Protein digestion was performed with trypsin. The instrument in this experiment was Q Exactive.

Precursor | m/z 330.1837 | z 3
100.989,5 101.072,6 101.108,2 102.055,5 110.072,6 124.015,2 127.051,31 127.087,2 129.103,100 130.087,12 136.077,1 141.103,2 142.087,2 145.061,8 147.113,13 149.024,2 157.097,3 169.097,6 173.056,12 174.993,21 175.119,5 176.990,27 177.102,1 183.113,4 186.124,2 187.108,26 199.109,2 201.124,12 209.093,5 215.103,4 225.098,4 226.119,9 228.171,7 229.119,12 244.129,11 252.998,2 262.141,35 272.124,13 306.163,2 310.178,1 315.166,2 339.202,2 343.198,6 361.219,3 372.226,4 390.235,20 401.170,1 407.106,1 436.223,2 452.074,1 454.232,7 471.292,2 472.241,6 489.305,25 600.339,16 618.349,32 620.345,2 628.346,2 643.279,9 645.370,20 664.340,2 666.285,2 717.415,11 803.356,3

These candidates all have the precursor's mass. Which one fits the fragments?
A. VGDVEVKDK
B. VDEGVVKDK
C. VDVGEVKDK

It's A: VGDVEVKDK. Counting the matched b and y ions gives 8 for A, 6 for B and 6 for C.

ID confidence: very high, 99%
Identified fragments: 101.108 = imm. K, 102.055 = imm. E, 129.103 = a2, 130.087 = y1-NH3, 145.061 = internal GD-CO, 147.113 = y1, 157.097 = b2, 173.056 = internal GD, 187.108 = y3-NH3 2+, 201.124 = internal VE-CO, 215.103 = internal DV, 228.171 = internal VK, 229.119 = internal VE, 244.129 = a3, 262.141 = y2, 272.124 = b3, 343.198 = internal VKD, 372.226 = y3-H2O, 390.235 = y3, 401.170 = internal GDVE, 471.292 = y4-H2O, 472.241 = internal EVKD, 489.305 = y4, 600.339 = y5-H2O, 618.349 = y5, 717.415 = y6